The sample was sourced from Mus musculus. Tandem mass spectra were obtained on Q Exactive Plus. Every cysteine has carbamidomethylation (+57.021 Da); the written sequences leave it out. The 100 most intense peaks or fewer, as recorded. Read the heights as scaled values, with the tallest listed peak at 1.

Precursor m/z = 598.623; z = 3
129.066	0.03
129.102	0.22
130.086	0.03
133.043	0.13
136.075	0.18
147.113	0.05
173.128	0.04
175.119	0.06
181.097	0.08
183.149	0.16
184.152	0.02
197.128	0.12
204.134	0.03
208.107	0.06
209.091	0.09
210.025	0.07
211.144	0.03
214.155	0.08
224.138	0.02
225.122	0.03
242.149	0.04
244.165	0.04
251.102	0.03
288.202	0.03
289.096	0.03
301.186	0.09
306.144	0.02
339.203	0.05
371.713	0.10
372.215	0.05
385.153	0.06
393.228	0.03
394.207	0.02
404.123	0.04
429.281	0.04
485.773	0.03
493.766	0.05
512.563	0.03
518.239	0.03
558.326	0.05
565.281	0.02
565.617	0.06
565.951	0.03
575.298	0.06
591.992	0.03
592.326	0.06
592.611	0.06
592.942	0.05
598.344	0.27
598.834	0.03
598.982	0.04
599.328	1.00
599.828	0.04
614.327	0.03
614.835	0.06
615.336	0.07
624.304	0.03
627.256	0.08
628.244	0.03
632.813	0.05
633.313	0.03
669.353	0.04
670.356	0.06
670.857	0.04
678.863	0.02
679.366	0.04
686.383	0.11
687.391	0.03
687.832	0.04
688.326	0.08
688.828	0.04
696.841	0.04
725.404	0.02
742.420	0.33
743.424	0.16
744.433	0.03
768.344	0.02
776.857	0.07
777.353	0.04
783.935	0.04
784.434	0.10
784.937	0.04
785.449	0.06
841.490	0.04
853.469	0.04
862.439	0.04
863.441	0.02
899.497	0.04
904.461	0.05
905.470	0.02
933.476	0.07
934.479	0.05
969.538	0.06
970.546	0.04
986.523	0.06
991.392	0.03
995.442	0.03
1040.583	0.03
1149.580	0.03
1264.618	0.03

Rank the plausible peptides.
  QLCQDYSNVQEKGPK (confidence 0.99)

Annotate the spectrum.
y1-H2O = 129.102 | y1-NH3 = 130.086 | Imm-C(cam) = 133.043 | Imm-Y = 136.075 | y1 = 147.113 | a2 = 214.155 | b2-H2O = 224.138 | b2-NH3 = 225.122 | b2 = 242.149 | y2 = 244.165 | y3 = 301.186 | b3-NH3 = 385.153 | y7 2+ = 393.228 | int. CQD = 404.123 | y4 = 429.281 | y9 2+ = 493.766 | y13 3+ = 518.239 | y5 = 558.326 | y10 2+ = 575.298 | precursor-H2O 3+ = 592.611 | precursor-H2O 3+ 13C = 592.942 | y11-NH3 2+ = 624.304 | b5-H2O = 627.256 | b5-NH3 = 628.244 | y11 2+ = 632.813 | y11 2+ 13C = 633.313 | y6-NH3 = 669.353 | y6 = 686.383 | y6 13C = 687.391 | y12-H2O 2+ = 687.832 | y12-NH3 2+ = 688.326 | y12-NH3 2+ 13C = 688.828 | y12 2+ = 696.841 | y13-NH3 2+ = 768.344 | y13 2+ = 776.857 | y13 2+ 13C = 777.353 | y7 = 785.449 | y8 = 899.497 | y9 = 986.523 | b8-H2O = 991.392 | y10 = 1149.580 | y11 = 1264.618